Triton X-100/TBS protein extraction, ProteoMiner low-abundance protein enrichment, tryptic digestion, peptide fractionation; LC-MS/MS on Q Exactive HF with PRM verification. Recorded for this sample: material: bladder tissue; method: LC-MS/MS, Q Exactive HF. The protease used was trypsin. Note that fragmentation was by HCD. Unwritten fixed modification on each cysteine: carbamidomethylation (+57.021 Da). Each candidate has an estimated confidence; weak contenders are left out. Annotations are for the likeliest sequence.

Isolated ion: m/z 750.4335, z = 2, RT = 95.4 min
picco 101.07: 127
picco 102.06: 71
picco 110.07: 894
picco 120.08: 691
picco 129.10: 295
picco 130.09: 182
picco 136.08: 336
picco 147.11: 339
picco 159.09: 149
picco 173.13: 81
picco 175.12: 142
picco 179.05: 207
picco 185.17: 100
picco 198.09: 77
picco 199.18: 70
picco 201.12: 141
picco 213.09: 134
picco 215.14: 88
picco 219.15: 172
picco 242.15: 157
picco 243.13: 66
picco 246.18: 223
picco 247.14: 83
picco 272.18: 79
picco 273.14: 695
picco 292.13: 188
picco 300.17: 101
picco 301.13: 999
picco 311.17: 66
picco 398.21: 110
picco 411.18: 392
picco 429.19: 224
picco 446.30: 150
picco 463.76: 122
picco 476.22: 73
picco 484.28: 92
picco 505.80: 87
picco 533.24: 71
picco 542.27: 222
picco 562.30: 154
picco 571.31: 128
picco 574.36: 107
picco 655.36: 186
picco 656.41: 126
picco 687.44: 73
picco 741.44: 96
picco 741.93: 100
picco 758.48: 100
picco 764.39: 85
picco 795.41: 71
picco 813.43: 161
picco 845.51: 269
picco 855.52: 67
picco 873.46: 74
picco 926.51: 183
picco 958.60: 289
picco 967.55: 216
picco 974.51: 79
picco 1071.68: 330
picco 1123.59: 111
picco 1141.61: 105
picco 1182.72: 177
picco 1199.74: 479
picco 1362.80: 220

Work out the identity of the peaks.
147.11 is y1 +K | 246.18 is y2 +V | 446.30 is y4 +SL | 574.36 is y5 +Q | 687.44 is y6 +L | 758.48 is y7 +A | 845.51 is y8 +S | 958.60 is y9 +L | 1071.68 is y10 +L | 1199.74 is y11 +Q | 1362.80 is y12 +Y | 301.13 is b2 +HY | 429.19 is b3 +Q | 542.27 is b4 +L | 655.36 is b5 +L | 813.43 is b7 +SA | 926.51 is b8 +L | 463.76 is b8++ | 1141.61 is b10 +QS | 571.31 is b10++ | 129.10 is y1-H2O | 130.09 is y1-NH3 | 1182.72 is y11-NH3 | 411.18 is b3-H2O | 795.41 is b7-H2O | 398.21 is b7-H2O++ | 1123.59 is b10-H2O | 562.30 is b10-H2O++ | 273.14 is a2 | 173.13 is internal-LS-CO | 201.12 is internal-LS | 242.15 is internal-QL | 292.13 is internal-YQ | 101.07 is immonium Q | 110.07 is immonium H | 136.08 is immonium Y

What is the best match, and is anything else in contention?
1) HYQLLSALQSLVK	99%

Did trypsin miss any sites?
No missed cleavages.

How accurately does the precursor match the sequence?
The calculated m/z comes out at 750.4327, for an error of +1.1 ppm.

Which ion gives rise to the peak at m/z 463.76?
The peak at m/z 463.76 comes from b8++, that is, the first 8 residues (HYQLLSAL), charge 2+.

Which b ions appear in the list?
b2, b3, b4, b5, b7, b8 and b10.